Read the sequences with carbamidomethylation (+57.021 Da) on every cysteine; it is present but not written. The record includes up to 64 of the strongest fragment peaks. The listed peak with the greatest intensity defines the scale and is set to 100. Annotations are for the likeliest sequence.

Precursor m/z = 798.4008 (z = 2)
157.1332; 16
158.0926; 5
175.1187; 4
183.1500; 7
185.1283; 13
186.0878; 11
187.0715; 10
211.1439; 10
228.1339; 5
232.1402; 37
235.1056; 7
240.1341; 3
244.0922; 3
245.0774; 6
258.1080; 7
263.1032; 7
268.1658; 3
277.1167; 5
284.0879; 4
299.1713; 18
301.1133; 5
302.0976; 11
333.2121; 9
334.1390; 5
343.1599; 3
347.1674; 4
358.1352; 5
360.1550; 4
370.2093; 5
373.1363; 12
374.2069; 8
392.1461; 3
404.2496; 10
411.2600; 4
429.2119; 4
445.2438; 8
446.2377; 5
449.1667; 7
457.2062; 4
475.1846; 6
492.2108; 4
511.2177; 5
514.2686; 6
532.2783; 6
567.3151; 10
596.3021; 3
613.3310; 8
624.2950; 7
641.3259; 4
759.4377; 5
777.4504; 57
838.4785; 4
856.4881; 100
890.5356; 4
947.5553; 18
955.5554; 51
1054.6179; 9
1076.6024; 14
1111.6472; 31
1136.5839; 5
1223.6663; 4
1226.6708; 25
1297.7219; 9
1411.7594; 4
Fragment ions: y3 +SVK (333.2121), y4 +A (404.2496), y5 +Y (567.3151), y7 +PI (777.4504), y8 +I (890.5356), y9 +G (947.5553), y10 +E (1076.6024), y11 +F (1223.6663), b3 +AGE (258.1080), b4 +D (373.1363), y7-H2O (759.4377), internal GIP (268.1658), internal GED-H2O (284.0879), internal GED (302.0976), internal FEG (334.1390), internal PIY (374.2069), internal EDF (392.1461), internal PIYA (445.2438), internal GEDF (449.1667), internal PIYAS (532.2783)
Potential peptides:
  AGEDFEGIPIYASVK	0.99
Mods: none
Chemical formula: C73H110N16O24
Theoretical neutral mass: 1594.7879 Da
Error: -0.5 ppm
Share of listed intensity explained: 30%
Cleavages seen: 9 of 14
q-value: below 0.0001
Source protein: Succinate--CoA ligase [ADP-forming] subunit alpha (sucD, Q1LR70)
Residues: 47-61
Taxon: Cupriavidus metallidurans
Stretches of unproven order: A1-E3, P9-I10, S13-K15

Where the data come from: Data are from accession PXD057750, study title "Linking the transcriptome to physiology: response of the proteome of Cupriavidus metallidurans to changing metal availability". Species: Cupriavidus metallidurans CH34. Recorded for this sample: medium: Tris-buffered mineral salt medium with sodium gluconate. For digestion, trypsin was used. Which instrument and fragmentation? Orbitrap Exploris 480 and HCD.